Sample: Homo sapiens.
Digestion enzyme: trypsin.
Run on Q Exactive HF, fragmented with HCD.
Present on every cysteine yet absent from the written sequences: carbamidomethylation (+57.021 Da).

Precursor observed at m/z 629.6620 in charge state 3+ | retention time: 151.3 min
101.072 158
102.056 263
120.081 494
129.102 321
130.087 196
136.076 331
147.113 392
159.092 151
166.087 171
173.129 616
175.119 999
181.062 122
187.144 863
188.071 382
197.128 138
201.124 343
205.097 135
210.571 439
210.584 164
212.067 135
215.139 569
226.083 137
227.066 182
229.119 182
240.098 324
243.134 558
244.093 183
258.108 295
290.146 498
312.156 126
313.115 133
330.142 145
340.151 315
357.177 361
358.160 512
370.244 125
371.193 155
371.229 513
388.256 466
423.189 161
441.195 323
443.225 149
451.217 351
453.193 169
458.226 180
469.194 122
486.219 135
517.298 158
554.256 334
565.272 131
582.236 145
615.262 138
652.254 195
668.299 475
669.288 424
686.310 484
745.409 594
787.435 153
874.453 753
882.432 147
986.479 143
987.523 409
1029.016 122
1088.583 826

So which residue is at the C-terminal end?
Lysine, written K.

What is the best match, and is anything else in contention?
QDLTNNITLEDLEQLK
Estimated probability: 0.99

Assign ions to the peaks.
* 187.144 = int LT-28
* 1088.583 = y_9
* 874.453 = y_7
* 745.409 = y_6
* 215.139 = int LT
* 243.134 = int LE
* 371.229 = y_3-17
* 358.160 = int LED
* 686.310 = b_6
* 668.299 = b_6-18
* 388.256 = y_3
* 669.288 = b_6-17
* 147.113 = y_1
* 357.177 = b_3
* 201.124 = int DL-28
* 554.256 = b_5-18
* 240.098 = int EQ-18
* 441.195 = b_4-17
* 129.102 = y_1-18
* 340.151 = b_3-17
* 258.108 = int EQ
* 102.056 = Imm-E
* 130.087 = y_1-17
* 244.093 = b_2
* 229.119 = int DL
* 227.066 = b_2-17
* 458.226 = b_4
* 101.072 = a_1
* 517.298 = y_4
* 371.193 = int LEQ
* 443.225 = int LTNN
* 882.432 = b_8-18
* 330.142 = int TNN
* 197.128 = int LT-18
* 226.083 = b_2-18
* 486.219 = int DLEQ
* 370.244 = y_3-18